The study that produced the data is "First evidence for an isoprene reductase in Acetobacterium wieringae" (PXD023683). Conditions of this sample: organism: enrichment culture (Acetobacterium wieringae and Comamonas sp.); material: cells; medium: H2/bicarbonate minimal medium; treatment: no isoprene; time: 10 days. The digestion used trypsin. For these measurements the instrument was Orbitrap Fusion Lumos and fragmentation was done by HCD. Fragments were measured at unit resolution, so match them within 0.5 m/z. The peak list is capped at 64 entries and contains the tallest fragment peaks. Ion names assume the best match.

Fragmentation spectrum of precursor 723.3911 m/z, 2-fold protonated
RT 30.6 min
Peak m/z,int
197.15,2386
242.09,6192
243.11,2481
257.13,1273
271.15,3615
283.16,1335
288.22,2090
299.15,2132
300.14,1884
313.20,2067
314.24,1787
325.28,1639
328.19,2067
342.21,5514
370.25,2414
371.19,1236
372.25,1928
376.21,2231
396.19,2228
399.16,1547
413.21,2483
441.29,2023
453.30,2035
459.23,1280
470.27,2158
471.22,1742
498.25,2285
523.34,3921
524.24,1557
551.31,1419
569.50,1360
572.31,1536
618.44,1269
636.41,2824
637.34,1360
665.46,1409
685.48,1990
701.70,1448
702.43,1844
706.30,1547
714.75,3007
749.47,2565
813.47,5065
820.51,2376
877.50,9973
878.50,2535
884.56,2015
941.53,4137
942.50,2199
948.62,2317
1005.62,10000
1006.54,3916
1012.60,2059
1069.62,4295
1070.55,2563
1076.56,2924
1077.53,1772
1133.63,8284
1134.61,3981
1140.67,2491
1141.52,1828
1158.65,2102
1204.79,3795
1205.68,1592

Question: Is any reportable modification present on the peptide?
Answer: Yes. The peptide carries the following: oxidation on M13.

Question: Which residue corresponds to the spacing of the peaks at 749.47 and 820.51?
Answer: The residue matching the gap of 71.04 is alanine (A), residue mass 71.04.

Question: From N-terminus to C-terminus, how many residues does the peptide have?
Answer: It contains 17 residues.

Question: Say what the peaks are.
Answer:
| m/z | ion |
|---|---|
| 1005.62 | y11 |
| 877.50 | y9 |
| 1133.63 | y13 |
| 242.09 | b3 |
| 342.21 | a5 |
| 1134.61 | y13+i |
| 523.34 | y5 |
| 1006.54 | y11+i |
| 1204.79 | y14 |
| 714.75 | p-H2O^2 |
| 1076.56 | y12 |
| 636.41 | y6 |
| 749.47 | y7 |
| 878.50 | y9+i |
| 413.21 | a6 |
| 370.25 | b5 |
| 820.51 | y8 |
| 948.62 | y10 |
| 498.25 | b7 |
| 376.21 | y4 |
| 470.27 | a7 |
| 313.20 | b4 |
| 441.29 | b6 |
| 1077.53 | y12+i |
| 1205.68 | y14+i |
| 524.24 | y5+i |
| 551.31 | b8-H2O |
| 637.34 | y6+i |

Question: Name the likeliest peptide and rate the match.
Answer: AAVAGAGAGAIIM(ox)GATK (near certain)

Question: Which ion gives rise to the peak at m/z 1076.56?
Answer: The ion observed at m/z 1076.56 is y12. It represents the last 12 residues (AGAGAIIMGATK), charge 1+.

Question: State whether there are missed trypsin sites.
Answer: None were missed.